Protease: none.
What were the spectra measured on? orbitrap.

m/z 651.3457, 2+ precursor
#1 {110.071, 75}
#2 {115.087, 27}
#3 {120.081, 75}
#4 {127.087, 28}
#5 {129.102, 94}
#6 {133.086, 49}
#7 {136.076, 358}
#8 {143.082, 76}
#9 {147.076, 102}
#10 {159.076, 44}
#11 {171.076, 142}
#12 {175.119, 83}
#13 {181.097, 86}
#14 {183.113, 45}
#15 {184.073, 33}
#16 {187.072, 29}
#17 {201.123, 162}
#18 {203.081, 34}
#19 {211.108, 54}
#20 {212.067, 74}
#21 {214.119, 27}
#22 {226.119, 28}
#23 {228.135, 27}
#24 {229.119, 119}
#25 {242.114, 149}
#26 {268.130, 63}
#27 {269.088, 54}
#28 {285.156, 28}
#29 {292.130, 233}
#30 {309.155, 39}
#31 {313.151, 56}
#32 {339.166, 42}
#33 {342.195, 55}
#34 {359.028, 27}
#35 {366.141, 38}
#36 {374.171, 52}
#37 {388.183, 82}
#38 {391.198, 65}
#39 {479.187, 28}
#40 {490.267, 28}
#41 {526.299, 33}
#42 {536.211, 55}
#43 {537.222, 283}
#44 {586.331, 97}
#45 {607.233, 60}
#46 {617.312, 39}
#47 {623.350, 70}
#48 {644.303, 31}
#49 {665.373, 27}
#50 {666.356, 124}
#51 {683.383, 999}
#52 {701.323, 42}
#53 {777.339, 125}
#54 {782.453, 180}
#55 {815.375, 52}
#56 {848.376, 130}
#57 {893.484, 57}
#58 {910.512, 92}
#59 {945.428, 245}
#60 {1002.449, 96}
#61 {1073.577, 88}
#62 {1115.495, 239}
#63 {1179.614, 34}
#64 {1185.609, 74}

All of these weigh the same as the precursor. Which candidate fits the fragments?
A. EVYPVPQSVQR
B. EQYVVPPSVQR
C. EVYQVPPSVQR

(C)

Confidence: high
Assignments:
y1 175.119
y5 586.331
y6 683.383
y6++ 342.195
y7 782.453
y8 910.512
y9 1073.577
b2 229.119
y5-NH3++ 285.156
y6-H2O 665.373
y6-NH3 666.356
y8-NH3 893.484
b2-H2O 211.108
b3-H2O 374.171
a2 201.123
int(QV) 228.135
int(YQ) 292.130
int(VYQ) 391.198
int(VYQV) 490.267
Imm-Y 136.076